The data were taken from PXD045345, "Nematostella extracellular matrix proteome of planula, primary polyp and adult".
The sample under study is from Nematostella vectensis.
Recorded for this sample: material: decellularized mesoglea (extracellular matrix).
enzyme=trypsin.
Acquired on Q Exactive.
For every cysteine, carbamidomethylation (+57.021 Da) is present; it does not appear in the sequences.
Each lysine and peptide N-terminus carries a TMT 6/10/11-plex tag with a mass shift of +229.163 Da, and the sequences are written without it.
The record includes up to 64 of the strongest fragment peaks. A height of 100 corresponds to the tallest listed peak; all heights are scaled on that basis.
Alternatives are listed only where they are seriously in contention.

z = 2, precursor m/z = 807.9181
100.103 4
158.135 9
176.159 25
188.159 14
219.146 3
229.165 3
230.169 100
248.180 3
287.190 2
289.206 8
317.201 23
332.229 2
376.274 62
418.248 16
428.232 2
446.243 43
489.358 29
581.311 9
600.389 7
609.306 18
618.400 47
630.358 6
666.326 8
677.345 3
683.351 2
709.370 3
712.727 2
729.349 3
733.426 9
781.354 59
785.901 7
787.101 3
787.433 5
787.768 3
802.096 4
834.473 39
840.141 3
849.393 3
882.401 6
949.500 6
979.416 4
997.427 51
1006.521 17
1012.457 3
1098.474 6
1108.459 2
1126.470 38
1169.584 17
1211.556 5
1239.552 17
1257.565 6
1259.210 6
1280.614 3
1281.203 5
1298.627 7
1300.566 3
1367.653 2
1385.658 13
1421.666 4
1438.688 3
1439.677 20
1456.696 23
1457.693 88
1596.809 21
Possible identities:
1) SEYGDTDEIK (0.99)
Molecular formula: C64[13C]8H113N13[15N]2O26; Precursor error: +1.6 ppm; Backbone bonds with an ion: 9 of 9; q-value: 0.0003; From protein: methylmalonyl-CoA mutase (NEMVEDRAFT_v1g238314, A7RHJ6); Protein positions: 636-645; Measured neutral mass: 1613.822 Da; Order not shown by the fragments: none
Fragment annotation: 230.169 = tag ion, 289.206 = a1+, 317.201 = b1+, 376.274 = y1+, 418.248 = a2+, 428.232 = b2-H2O+, 446.243 = b2+, 489.358 = y2+, 581.311 = a3+, 600.389 = y3-H2O+, 609.306 = b3+, 618.400 = y3+, 666.326 = b4+, 733.426 = y4+, 781.354 = b5+, 834.473 = y5+, 882.401 = b6+, 949.500 = y6+, 979.416 = b7-H2O+, 997.427 = b7+, 1006.521 = y7+, 1098.474 = a8+, 1108.459 = b8-H2O+, 1126.470 = b8+, 1169.584 = y8+, 1211.556 = a9+, 1239.552 = b9+, 1280.614 = y9-H2O+, 1298.627 = y9+